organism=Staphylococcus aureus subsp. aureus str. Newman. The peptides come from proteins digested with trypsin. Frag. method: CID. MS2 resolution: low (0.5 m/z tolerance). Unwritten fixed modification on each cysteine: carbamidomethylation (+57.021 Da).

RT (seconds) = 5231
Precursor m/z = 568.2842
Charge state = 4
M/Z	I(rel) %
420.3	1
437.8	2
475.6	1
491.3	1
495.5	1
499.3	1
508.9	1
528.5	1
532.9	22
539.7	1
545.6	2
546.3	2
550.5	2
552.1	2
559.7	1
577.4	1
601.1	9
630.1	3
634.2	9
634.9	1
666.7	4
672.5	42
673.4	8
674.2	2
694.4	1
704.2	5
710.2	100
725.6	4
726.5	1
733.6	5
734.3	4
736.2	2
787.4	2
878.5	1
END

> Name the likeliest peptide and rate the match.
AAIDVFEHEPATDSPLVAHDK(+8) (99%)

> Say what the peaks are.
710.2 -> y19+++, 672.5 -> y18+++, 601.1 -> y16+++, 634.2 -> y17+++, 630.1 -> y12++

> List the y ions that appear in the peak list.
y12, y16, y17, y18 and y19.